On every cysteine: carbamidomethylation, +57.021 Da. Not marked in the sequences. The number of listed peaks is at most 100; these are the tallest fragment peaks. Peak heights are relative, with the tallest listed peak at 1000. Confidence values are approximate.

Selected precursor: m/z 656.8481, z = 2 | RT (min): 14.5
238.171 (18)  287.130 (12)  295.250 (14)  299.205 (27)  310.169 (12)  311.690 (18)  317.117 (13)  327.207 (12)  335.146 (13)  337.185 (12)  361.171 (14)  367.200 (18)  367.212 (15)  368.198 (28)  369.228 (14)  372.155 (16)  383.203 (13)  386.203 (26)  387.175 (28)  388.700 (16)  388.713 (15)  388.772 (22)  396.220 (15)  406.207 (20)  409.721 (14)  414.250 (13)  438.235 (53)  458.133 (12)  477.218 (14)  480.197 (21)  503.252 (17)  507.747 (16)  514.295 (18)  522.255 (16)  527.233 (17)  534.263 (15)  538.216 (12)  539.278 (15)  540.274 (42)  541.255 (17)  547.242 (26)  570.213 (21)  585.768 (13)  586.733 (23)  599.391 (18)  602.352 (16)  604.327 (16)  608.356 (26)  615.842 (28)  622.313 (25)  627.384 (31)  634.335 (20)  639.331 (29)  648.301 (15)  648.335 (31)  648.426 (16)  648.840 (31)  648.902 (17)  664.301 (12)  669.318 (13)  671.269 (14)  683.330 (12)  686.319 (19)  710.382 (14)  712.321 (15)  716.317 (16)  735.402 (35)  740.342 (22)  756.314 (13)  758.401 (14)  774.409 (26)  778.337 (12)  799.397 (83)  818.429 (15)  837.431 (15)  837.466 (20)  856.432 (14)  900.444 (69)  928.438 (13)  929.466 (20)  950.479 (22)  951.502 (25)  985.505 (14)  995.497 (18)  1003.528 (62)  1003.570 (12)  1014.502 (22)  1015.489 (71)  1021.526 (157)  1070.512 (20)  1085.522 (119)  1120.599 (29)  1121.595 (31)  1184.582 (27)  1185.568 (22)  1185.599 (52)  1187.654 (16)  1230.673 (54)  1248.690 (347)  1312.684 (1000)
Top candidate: KVANTLM[Oxidation]TAGYK
Certainty: 99%
Modified residues: oxidation on M7
Molecular formula: C57H97N15O18S
Monoisotopic mass: 1311.6857 Da
Share of listed intensity explained: 55%
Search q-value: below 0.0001
Source protein: Prothrombin (f2, A0A8C9Y2Z2)
Location: 490-501
What each peak is:
mz,ion
1312.684,prec+
1021.526,y10-CH4SO+
1085.522,y10+
799.397,y7+
900.444,y8+
1003.528,b10+
438.235,y4+
735.402,y7-CH4SO+
627.384,b6+
648.335,prec-NH3++
648.840,prec-NH3++ isotope
1121.595,y11-CH4SO+ isotope
1120.599,y11-CH4SO+
299.205,b3+
1184.582,y11+
774.409,b7+
622.313,y6-CH4SO+
1014.502,y9+
929.466,b9-NH3+
686.319,y6+
514.295,b5+
367.200,y3+
507.747,y9++
522.255,y5-NH3+
534.263,y10-H2O++
396.220,b4-NH3+
539.278,y5+
985.505,b10-H2O+
335.146,y6-NH3++
310.169,y2+

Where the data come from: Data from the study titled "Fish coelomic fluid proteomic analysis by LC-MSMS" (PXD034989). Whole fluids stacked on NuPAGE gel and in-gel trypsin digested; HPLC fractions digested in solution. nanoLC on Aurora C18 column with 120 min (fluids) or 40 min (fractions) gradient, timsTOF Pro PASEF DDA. The digesting enzyme was trypsin. Instrument = timsTOF Pro.